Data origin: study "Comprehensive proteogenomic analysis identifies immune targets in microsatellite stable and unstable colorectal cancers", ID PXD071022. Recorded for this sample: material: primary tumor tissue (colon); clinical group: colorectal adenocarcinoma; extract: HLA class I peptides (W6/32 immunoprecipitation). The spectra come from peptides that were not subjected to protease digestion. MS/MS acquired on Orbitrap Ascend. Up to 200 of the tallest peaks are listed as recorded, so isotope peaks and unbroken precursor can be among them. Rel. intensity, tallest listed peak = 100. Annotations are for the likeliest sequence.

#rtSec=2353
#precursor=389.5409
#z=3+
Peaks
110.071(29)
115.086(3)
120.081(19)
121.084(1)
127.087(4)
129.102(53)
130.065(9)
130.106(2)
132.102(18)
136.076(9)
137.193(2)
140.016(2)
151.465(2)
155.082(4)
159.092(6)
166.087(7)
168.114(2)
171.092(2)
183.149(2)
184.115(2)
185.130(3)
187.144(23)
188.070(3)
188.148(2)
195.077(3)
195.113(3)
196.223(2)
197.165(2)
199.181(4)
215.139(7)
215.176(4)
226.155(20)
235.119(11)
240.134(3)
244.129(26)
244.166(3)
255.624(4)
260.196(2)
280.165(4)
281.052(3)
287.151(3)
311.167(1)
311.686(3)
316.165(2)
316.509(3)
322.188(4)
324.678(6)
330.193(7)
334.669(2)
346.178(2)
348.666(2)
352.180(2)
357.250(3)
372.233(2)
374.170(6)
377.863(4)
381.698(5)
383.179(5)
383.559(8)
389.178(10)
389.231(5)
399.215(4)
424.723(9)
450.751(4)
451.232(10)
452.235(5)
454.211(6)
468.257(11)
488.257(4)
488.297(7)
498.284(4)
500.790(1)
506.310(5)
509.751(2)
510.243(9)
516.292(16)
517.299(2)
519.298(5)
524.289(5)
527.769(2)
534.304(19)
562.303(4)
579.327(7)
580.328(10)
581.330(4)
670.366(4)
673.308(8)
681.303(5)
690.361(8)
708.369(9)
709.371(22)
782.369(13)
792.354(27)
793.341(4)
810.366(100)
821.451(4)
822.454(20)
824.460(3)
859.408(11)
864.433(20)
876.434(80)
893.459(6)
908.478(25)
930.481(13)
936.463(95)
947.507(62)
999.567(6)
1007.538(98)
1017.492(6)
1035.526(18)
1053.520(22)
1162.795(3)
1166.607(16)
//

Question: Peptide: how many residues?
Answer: 9 amino acid residues.

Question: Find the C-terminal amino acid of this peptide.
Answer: L/I, that is, leucine or isoleucine.

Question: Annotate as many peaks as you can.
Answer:
ion	m/z
y1	132.102
y2	260.196
y3	357.250
b4	510.243
b4(2+)	255.624
b5(2+)	348.666
b6	810.366
b7(2+)	454.211
b6-H2O	792.354
b6-NH3	793.341
b8-H2O	1017.492
b8-NH3(2+)	509.751
a6	782.369
precursor	1166.607
imm(H)	110.071
imm(W)	159.092

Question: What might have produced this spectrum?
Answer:
1) HTRDWNPKL (0.98)
Another precursor seems to contribute: KTLIEKERF (3+), giving y1 166.087, y2 322.188, y3 451.232, y4 579.327, y5 708.369, y6 821.451